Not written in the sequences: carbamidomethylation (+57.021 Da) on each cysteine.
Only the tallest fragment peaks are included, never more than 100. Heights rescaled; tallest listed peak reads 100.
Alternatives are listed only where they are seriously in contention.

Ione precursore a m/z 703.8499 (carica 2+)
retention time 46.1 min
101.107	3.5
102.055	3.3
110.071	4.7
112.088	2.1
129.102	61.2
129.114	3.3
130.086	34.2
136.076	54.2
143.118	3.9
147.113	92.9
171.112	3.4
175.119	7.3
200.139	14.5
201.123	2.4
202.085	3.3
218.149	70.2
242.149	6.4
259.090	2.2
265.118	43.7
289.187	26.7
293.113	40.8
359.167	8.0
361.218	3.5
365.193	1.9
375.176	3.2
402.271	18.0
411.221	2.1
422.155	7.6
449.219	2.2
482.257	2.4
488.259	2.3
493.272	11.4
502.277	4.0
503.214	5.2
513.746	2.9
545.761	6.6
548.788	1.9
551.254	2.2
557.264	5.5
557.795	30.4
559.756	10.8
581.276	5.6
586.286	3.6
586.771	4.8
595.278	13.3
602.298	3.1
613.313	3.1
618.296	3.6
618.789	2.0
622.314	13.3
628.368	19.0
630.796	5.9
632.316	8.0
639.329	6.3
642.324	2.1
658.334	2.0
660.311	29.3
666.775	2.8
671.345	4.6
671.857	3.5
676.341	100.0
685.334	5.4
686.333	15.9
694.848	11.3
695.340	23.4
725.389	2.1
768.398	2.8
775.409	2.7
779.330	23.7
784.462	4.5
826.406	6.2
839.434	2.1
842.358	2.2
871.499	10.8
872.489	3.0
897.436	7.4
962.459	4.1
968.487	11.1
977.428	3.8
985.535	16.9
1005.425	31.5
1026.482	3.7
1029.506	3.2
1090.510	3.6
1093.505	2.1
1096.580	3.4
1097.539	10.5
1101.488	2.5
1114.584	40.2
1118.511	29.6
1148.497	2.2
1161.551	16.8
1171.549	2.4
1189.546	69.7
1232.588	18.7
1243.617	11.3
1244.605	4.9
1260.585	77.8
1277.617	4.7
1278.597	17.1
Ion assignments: 101.107 [immonium K], 102.055 [immonium E], 112.088 [immonium R-NH3], 129.102 [y1-H2O], 129.114 [immonium R], 130.086 [y1-NH3], 136.076 [immonium Y], 147.113 [y1], 200.139 [y2-H2O], 201.123 [y2-NH3], 218.149 [y2], 259.090 [int(EE)], 265.118 [a2], 289.187 [y3], 293.113 [b2], 402.271 [y4], 411.221 [int(PELA)], 422.155 [b3], 482.257 [int(PELAA)], 493.272 [y9++], 503.214 [b8++], 548.788 [y10-H2O++], 557.795 [y10++], 559.756 [b9++], 595.278 [b10++], 613.313 [y11-H2O++], 622.314 [y11++], 628.368 [y6], 630.796 [b11++], 694.848 [precursor-H2O++], 695.340 [precursor-NH3++], 779.330 [b6], 784.462 [y7], 871.499 [y8], 977.428 [a8], 985.535 [y9], 1005.425 [b8], 1090.510 [a9], 1096.580 [y10-H2O], 1101.488 [b9-NH3], 1114.584 [y10], 1118.511 [b9], 1161.551 [a10], 1189.546 [b10], 1232.588 [a11], 1243.617 [y11], 1260.585 [b11]
Shortlist:
- YEENSRPELAAK: confident
Theoretical neutral mass: 1405.6838 Da | Share of listed intensity explained: 73% | Bond coverage: 10 of 11 | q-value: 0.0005 | Observed mass: 1405.685 Da | Specificity: one end was not made by the enzyme | Residues the ladder does not order: P7-E8

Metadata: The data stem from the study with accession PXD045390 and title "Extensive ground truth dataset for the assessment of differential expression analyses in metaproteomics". The protein sample was treated with trypsin for digestion. Recorded with HCD fragmentation (instrument: Orbitrap Exploris 480).